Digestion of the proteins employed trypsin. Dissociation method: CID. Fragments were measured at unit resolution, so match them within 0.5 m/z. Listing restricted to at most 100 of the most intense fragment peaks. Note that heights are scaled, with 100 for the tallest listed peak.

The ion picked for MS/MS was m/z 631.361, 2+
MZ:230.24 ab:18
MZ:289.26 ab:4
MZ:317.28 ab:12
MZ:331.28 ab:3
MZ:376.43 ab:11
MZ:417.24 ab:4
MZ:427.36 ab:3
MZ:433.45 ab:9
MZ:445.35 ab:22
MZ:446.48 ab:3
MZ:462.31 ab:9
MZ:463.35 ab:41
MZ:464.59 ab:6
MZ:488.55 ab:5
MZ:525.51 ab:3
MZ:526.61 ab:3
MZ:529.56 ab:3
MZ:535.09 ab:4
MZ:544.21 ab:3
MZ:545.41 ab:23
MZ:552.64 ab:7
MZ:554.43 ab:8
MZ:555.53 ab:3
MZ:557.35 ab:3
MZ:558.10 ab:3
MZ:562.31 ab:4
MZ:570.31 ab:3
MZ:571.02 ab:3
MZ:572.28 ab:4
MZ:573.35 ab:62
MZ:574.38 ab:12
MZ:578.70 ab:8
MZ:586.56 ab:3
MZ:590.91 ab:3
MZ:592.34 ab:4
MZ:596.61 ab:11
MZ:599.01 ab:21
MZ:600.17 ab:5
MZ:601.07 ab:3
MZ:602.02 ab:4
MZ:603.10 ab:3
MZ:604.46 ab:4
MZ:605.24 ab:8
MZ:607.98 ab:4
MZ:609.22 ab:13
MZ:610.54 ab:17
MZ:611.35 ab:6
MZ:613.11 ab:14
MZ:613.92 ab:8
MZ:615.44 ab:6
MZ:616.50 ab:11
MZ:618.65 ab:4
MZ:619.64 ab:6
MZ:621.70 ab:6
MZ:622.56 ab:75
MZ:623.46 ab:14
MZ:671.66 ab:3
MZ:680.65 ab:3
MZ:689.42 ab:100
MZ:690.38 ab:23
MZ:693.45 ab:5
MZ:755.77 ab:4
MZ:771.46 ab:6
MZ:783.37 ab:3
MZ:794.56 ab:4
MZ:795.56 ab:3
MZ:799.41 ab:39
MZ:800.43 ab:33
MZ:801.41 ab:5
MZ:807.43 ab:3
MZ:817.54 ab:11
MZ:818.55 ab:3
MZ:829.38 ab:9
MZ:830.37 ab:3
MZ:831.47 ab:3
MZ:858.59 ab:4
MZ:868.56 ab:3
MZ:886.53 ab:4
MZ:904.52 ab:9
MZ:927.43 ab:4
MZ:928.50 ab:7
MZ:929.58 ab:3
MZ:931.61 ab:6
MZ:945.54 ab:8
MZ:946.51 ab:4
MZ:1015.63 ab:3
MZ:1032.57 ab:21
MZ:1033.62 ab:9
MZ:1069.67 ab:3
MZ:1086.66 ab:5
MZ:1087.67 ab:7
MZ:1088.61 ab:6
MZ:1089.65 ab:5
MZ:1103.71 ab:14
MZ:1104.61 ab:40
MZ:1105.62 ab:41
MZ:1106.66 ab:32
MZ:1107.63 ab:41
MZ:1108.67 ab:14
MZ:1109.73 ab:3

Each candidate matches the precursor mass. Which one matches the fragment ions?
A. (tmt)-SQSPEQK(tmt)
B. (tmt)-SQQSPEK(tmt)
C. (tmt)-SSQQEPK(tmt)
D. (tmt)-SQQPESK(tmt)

Pick D, (tmt)-SQQPESK(tmt). How many b and y ions match? 6 for A, 9 for B, 6 for C and 11 for D.

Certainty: near certain
Ion assignments: a1 = 289.26; b1 = 317.28; y1 = 376.43; a2 = 417.24; b2-H2O = 427.36; b2 or y2-H2O = 445.35; y2 = 463.35; a3 = 545.41; b3 = 573.35; y3 = 592.34; parent-H2O++ = 622.56; y4 = 689.42; y4 iso1 = 690.38; a5 = 771.46; b5 = 799.41; y5 = 817.54; y5 iso1 = 818.55; b6-H2O = 868.56; b6 = 886.53; y6-NH3 = 928.50; y6-NH3 iso1 = 929.58; y6 = 945.54; y6 iso1 = 946.51